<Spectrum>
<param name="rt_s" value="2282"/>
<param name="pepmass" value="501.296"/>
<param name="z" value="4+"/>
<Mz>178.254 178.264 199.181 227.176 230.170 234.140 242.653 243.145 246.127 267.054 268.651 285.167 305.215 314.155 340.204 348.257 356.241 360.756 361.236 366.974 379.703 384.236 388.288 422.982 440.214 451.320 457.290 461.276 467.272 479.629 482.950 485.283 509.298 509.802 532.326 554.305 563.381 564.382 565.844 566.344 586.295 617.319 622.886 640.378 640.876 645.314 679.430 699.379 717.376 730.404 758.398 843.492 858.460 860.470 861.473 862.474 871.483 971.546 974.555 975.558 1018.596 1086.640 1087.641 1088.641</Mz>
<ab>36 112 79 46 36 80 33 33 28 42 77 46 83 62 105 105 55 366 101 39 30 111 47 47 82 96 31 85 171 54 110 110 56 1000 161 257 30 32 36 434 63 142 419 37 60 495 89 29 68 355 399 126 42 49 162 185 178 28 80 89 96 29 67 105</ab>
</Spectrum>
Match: RAGVTC(cam)IILPAENRK(tmtpro)
Est. probability: 99%
Mods: carbamidomethylation on C6 and a TMTpro tag on K15
Monoisotopic mass: 2001.1478 Da
Matched intensity: 64%
Backbone bonds with an ion: 10 of 14
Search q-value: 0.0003
From protein: Lon protease homolog, mitochondrial (Lonp1, Q8CGK3)
Precursor neutral mass: 2001.155 Da
Fragment assignments: internal-II-CO at 199.181 | internal-II at 227.176 | b5-H2O^2+ at 234.140 | b5^2+ at 243.145 | b3 at 285.167 | cleaved tag at 305.215 | b6-H2O^2+ at 314.155 | y6^3+ at 340.204 | a4 at 356.241 | y3^2+ at 361.236 | b7^2+ at 379.703 | b4 at 384.236 | y1 at 451.320 | a5 at 457.290 | y5^2+ at 461.276 | b5-H2O at 467.272 | b5 at 485.283 | y6^2+ at 509.802 | y7^2+ at 566.344 | a6 at 617.319 | y8^2+ at 622.886 | b6 at 645.314 | y9^2+ at 679.430 | a7 at 730.404 | b7 at 758.398 | a8 at 843.492 | b8 at 871.483 | y6 at 1018.596

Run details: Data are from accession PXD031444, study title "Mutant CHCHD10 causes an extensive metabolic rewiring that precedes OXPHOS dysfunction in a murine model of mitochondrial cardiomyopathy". The sample was prepared from Mus musculus. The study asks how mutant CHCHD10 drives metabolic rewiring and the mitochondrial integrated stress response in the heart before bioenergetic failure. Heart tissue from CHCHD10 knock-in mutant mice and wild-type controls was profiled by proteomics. Heart tissue was minced, homogenized and lysed in 9 M urea, 50 mM Tris pH 8 with phosphatase and protease inhibitors. LC-MS/MS was run on an Orbitrap Fusion Lumos. Experimental condition: material: heart. Cleaved with trypsin. Acquisition: HCD on Orbitrap Fusion Lumos.